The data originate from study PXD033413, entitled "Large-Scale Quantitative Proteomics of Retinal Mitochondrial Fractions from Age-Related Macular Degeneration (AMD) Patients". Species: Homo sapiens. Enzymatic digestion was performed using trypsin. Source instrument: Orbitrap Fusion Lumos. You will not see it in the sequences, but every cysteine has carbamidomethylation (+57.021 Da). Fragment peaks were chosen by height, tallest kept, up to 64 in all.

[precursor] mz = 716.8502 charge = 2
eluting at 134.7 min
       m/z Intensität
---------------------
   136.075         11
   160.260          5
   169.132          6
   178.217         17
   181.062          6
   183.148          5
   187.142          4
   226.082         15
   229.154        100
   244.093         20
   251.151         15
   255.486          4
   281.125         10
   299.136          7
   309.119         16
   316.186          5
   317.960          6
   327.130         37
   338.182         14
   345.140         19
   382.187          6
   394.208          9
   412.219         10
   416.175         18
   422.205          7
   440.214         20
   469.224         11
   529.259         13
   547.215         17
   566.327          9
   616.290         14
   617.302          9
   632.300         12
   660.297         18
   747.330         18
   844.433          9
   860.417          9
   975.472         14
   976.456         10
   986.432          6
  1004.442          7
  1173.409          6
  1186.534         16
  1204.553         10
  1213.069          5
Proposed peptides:
1. ENTLMFMHLSPI	firm, 99%
Theoretical neutral mass: 1431.6890 Da | Error: -2.2 ppm | Explained intensity: 63% | Cleavages seen: 8 of 11 | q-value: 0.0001 | Source protein: NADH-ubiquinone oxidoreductase chain 4 (MT-ND4, P03905) | Position in protein: 433-444 | Taxon: Homo sapiens | Specificity: one end was not made by the enzyme
Assignments:
m/z 229.154: y2
m/z 316.186: y3
m/z 566.327: y5
m/z 844.433: y7
m/z 975.472: y8
m/z 244.093: b2
m/z 345.140: b3
m/z 1004.442: b8
m/z 1204.553: b10
m/z 226.082: b2-H2O
m/z 327.130: b3-H2O
m/z 440.214: b4-H2O
m/z 986.432: b8-H2O
m/z 1186.534: b10-H2O
m/z 251.151: HL internal
m/z 338.182: HLS internal
m/z 382.187: MHL internal
m/z 416.175: FMH internal
m/z 469.224: MHLS internal
m/z 529.259: FMHL internal
m/z 547.215: MFMH internal